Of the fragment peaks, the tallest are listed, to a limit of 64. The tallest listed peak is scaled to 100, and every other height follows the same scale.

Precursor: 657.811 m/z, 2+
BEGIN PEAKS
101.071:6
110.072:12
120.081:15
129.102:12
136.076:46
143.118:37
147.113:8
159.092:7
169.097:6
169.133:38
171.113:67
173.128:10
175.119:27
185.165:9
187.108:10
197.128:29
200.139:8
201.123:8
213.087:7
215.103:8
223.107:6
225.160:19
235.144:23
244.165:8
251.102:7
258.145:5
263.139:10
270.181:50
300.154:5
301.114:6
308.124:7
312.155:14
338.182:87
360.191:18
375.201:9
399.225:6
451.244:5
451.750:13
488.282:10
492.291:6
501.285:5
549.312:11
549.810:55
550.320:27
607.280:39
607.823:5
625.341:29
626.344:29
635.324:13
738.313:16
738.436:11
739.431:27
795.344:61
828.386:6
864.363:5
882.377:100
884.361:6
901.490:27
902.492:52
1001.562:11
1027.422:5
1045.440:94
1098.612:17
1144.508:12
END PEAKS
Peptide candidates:
  GLVYSGMGPDYR (near certain)
Molecular formula: C58H87N15O18S; Calculated mass: 1313.6074 Da; Matched intensity: 51%; Order taken from the database: G1-L2, G6-M7, G8-D10
Ions assigned: [(136.076, "imm Y"), (143.118, "a2"), (171.113, "b2"), (175.119, "y1"), (213.087, "int PD"), (223.107, "int YS-CO"), (235.144, "int VY-CO"), (251.102, "int YS"), (263.139, "int VY"), (270.181, "b3"), (308.124, "int YSG"), (338.182, "y2"), (607.280, "y5"), (795.344, "y7"), (864.363, "y8-H2O"), (882.377, "y8"), (1027.422, "y9-H2O"), (1045.440, "y9"), (1144.508, "y10")]
Likely interfering peptide: VDPVYIHLAER, charge 2, m/z 656.36; its peaks: b2 215.103, b3 312.155, y3 375.201, y4 488.282, y5 625.341, y7 901.490

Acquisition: This sample is of Homo sapiens origin. Fragmentation by HCD.